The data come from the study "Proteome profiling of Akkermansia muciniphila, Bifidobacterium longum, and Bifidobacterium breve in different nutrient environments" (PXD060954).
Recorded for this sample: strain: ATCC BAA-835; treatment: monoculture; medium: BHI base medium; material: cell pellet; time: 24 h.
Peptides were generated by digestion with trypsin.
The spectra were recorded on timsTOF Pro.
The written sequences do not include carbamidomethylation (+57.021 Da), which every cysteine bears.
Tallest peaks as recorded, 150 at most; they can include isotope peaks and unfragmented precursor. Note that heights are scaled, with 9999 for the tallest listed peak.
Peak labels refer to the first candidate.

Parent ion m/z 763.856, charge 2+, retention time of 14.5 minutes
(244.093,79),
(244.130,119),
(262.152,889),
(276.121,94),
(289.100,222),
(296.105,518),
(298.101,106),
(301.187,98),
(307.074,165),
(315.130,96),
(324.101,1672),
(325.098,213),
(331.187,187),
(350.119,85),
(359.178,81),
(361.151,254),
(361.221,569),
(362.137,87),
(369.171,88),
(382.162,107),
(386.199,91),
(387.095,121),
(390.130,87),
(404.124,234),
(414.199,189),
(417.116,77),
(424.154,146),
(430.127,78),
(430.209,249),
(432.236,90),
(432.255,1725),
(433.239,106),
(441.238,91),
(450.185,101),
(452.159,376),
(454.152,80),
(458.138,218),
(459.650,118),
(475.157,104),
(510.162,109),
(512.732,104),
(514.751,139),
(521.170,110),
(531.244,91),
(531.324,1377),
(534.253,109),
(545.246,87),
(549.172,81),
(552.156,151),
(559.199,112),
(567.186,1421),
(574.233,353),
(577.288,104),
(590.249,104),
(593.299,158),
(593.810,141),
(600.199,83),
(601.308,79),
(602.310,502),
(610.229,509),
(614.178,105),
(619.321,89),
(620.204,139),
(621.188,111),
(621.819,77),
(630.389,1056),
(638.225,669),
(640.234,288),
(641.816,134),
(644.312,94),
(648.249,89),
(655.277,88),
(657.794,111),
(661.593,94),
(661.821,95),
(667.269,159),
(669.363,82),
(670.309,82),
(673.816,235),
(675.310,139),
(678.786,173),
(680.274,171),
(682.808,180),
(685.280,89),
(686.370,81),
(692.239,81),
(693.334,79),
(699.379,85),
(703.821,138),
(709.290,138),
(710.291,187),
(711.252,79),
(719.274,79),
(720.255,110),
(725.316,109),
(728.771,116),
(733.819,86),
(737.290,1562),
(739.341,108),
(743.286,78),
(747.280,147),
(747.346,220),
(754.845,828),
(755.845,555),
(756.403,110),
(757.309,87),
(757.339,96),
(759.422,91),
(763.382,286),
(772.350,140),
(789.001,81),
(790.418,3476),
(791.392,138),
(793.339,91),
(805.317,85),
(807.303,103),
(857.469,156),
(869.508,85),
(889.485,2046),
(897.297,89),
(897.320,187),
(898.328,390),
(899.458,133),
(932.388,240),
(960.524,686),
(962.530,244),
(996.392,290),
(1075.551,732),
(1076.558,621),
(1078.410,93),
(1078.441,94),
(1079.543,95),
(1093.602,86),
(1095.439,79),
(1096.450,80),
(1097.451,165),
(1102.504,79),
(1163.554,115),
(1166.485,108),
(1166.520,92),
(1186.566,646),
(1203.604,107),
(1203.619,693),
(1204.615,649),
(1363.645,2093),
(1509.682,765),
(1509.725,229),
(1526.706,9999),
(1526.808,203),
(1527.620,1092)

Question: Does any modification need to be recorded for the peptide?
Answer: No, nothing to report.

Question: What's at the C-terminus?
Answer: R = arginine.

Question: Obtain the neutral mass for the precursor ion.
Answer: Using (m/z − 1.00728) × 2, the mass is 1525.697 Da.

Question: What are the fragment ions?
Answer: 1526.706 precursor, 790.418 y_7, 1363.645 y_12, 889.485 y_8, 432.255 y_4, 324.101 b_2, 737.290 b_6, 567.186 b_4, 531.324 y_5, 630.389 y_6, 262.152 y_2, 754.845 precursor-18^2, 1075.551 y_10, 1203.619 y_11, 960.524 y_9, 638.225 b_5, 1204.615 y_11 iso1, 1186.566 y_11-17, 1076.558 y_10 iso1, 361.221 y_3, 296.105 a_2, 610.229 a_5, 602.310 y_11^2, 452.159 b_3, 996.392 b_8, 430.209 int. AVCV, 673.816 y_12-17^2, 404.124 int. CQD, 414.199 int. QDAV, 897.320 b_7, 593.299 y_11-18^2, 620.204 b_5-18, 621.188 b_5-17, 720.255 b_6-17, 1166.485 b_10, 475.157 int. CQDA, 315.130 int. QDA, 1078.441 b_9-17, 549.172 b_4-18, 1096.450 b_9 iso1, 244.093 int. QD, 719.274 b_6-18, 1095.439 b_9

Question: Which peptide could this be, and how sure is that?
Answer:
1) YCQDAVCVVAVSR, probability 0.99

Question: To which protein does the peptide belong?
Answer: Dephospho-CoA kinase (coaE, B2UR38), residues 127 to 139.

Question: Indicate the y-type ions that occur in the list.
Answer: y2, y3, y4, y5, y6, y7, y8, y9, y10, y11 and y12.

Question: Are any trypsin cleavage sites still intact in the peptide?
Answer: None.

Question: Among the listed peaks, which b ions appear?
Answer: b2, b3, b4, b5, b6, b7, b8, b9 and b10.